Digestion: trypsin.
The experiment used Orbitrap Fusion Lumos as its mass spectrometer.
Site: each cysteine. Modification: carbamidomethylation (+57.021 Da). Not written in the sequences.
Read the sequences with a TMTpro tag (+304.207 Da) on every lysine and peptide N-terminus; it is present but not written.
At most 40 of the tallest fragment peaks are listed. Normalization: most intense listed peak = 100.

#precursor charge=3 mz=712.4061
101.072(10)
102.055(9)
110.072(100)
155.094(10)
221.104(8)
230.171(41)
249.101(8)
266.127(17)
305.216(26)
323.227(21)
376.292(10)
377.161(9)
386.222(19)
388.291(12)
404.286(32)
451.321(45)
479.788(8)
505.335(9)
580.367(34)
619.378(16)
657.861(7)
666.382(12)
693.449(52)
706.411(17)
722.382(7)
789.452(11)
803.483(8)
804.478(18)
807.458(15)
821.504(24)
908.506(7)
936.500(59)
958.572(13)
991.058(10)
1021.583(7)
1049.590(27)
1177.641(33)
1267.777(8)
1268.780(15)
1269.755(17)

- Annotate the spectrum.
  451.32 -> y1 +K; 580.37 -> y2 +E; 693.45 -> y3 +L; 821.50 -> y4 +Q; 958.57 -> y5 +H; 479.79 -> y5 2+; 404.29 -> b1 +V; 505.34 -> b2 +T; 619.38 -> b3 +N; 706.41 -> b4 +S; 807.46 -> b5 +T; 936.50 -> b6 +E; 1049.59 -> b7 +L; 1177.64 -> b8 +Q; 657.86 -> b9 2+ +H; 804.48 -> y4-NH3; 789.45 -> b5-H2O; 376.29 -> a1; 908.51 -> a6; 266.13 -> int. QH; 101.07 -> imm(Q); 102.06 -> imm(E); 110.07 -> imm(H); 305.22 -> whole tag

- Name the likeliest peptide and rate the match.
  VTNSTELQHQLEK, secure